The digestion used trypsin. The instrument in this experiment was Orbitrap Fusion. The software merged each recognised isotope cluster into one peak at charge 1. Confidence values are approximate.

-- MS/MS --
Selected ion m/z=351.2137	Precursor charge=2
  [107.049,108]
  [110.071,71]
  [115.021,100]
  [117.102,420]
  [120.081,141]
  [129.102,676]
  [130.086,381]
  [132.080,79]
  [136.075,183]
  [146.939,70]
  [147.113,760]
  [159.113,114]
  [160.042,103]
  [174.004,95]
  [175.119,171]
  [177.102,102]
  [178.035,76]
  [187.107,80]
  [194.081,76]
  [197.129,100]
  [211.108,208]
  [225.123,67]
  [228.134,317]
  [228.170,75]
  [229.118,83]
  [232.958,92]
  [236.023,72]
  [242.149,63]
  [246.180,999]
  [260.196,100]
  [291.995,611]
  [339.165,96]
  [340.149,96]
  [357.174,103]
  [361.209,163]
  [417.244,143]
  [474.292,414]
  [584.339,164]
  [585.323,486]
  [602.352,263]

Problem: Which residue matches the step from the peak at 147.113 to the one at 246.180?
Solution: Between the peaks lies a gap of 99.067, matching valine (V), for which the residue mass is 99.068.

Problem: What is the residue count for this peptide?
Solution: The peptide has 7 residues.

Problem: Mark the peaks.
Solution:
  147.113 y1
  246.180 y2
  361.209 y3
  474.292 y4
  228.134 b3
  129.102 y1-H2O
  130.086 y1-NH3
  228.170 y2-H2O

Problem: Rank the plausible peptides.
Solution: GGILDVK
Conf.: fairly high